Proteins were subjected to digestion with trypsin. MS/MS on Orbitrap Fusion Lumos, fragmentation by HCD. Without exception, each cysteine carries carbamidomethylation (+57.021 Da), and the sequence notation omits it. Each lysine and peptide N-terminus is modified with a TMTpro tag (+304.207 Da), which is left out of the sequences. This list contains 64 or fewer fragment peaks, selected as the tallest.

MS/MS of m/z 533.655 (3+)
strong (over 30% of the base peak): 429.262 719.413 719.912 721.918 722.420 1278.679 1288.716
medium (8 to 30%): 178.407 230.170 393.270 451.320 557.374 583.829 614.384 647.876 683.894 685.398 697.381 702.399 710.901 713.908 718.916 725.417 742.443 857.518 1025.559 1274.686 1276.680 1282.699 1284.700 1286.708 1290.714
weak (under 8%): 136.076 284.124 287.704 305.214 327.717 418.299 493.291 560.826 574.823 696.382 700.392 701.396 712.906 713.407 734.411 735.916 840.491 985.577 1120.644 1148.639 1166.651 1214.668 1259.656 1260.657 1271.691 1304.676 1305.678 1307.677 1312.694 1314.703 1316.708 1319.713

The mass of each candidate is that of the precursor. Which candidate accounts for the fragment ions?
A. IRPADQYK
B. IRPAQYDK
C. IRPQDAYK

Choose A, IRPADQYK. Totals of matched b and y ions: 12 for A, 6 for B and 9 for C.

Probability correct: 98%
Annotation: y1 451.320 | y2 614.384 | y3 742.443 | y6 1025.559 | b1 418.299 | b2^2+ 287.704 | b5 857.518 | b5^2+ 429.262 | b6 985.577 | b6^2+ 493.291 | b7 1148.639 | b7^2+ 574.823 | y3-NH3 725.417 | b2-NH3 557.374 | b3-NH3^2+ 327.717 | b5-NH3 840.491 | a7 1120.644 | int. PAD 284.124 | immonium Y 136.076 | intact tag 305.214